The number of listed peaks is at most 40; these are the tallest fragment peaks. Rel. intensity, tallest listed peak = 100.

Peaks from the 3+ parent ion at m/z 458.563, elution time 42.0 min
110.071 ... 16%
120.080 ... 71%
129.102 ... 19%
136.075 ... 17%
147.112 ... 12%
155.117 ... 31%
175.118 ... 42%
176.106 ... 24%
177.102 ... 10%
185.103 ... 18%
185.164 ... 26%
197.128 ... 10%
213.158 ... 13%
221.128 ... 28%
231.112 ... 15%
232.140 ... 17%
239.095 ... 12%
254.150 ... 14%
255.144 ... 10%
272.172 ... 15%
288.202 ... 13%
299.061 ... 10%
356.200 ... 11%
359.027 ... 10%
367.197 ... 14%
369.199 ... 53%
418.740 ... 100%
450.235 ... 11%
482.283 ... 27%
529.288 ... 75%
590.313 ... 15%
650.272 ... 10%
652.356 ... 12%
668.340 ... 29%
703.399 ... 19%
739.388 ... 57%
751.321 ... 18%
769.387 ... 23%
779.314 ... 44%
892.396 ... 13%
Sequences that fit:
* (+57.02)-FREC(+57.02)ELIHGR: uncertain
* FRE(+57.02)C(+57.02)ELIHGR: outside chance
Positional isomers that this scan does not fully resolve.
Observed mass: 1372.667 Da
Peak identities for the leading candidate: 175.118 (y1) | 232.140 (y2) | 369.199 (y3) | 185.103 (y3++) | 482.283 (y4) | 650.272 (b4) | 779.314 (b5) | 892.396 (b6) | 177.102 (a1) | 751.321 (a5) | 110.071 (Imm-H) | 120.080 (Imm-F)

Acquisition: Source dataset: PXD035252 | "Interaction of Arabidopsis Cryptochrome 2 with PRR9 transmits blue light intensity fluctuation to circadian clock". The sample originates from Arabidopsis thaliana. Experimental condition: genotype: PRR9:PRR9-GFP transgenic; material: seedlings; treatment: blue light 40 µmol m-2 s-1; time: 5 h blue light from ZT0 (ZT5); medium: MS medium with 3% sucrose; extract: GFP-Trap immunoprecipitation of PRR9-GFP, on-bead trypsin digest. For digestion, trypsin was used. For these measurements the instrument was Orbitrap Fusion Lumos and fragmentation was done by HCD.